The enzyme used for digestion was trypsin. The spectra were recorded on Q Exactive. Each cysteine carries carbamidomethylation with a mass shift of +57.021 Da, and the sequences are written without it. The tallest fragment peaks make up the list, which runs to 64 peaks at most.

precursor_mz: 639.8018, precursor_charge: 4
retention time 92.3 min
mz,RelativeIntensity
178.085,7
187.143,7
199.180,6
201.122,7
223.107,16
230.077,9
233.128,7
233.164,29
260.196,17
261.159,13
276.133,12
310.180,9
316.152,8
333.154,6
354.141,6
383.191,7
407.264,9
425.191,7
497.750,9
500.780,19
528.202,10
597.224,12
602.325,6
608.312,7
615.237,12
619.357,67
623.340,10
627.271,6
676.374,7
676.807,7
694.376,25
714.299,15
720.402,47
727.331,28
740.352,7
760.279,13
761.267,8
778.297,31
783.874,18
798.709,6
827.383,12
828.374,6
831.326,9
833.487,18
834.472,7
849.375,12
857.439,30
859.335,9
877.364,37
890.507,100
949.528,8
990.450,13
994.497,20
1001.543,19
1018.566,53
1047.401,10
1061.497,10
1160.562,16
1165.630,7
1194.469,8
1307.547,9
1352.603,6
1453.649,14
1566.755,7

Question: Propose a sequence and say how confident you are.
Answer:
* YSSSHTDVIITDNEHYASEFLK, 0.99

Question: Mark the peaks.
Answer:
a(2): 223.11
y(2): 260.20
internal TDV: 316.15
internal HTD: 354.14
y(3): 407.26
y(8)^2: 497.75
y(5): 623.34
y(11)^2: 676.81
y(6): 694.38
y(12)^2: 727.33
y(19)^3: 740.35
b(7)-H2O: 760.28
b(7): 778.30
y(13)^2: 783.87
a(8): 849.38
y(7): 857.44
b(8): 877.36
b(9): 990.45
y(8): 994.50
y(11): 1352.60
y(12): 1453.65
y(13): 1566.76

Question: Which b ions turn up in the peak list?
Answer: b7, b8 and b9.